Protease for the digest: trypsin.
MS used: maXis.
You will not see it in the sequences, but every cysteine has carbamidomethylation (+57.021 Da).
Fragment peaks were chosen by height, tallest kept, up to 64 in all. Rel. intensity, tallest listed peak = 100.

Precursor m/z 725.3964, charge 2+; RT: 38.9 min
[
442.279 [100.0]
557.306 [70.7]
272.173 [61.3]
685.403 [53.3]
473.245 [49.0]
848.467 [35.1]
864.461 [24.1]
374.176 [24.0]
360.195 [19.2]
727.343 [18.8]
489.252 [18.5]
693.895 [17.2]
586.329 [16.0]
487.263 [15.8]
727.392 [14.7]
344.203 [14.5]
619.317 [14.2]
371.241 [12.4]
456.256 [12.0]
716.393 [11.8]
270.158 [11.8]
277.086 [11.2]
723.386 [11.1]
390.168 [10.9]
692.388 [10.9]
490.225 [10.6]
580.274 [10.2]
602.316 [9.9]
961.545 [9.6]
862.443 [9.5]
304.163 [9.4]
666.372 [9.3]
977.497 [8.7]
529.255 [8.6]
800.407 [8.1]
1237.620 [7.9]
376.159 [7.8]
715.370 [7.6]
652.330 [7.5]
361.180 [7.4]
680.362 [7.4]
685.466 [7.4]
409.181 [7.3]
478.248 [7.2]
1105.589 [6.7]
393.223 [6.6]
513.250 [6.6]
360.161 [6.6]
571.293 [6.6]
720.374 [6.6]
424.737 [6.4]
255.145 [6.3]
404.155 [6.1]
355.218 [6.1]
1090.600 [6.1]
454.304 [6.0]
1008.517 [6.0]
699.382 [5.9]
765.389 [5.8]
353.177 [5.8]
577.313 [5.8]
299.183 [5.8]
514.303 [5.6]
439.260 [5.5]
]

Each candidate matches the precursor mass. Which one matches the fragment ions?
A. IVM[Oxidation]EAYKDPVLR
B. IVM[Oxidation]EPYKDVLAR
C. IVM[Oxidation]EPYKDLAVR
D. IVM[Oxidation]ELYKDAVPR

IVM[Oxidation]ELYKDAVPR (D). Compare the matched b and y ions: 5 for A, 5 for B, 5 for C and 14 for D.

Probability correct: 99%
Peak labels:
- 442.28: y4
- 557.31: y5
- 272.17: y2
- 685.40: y6
- 848.47: y7
- 360.20: b3
- 619.32: y10^2
- 371.24: y3
- 716.39: parent-18^2
- 277.09: internal M[Oxidation]E
- 390.17: internal M[Oxidation]EL
- 961.55: y8
- 1237.62: y10
- 424.74: y7^2
- 255.15: y2-17
- 1090.60: y9
- 1008.52: b8
- 765.39: b6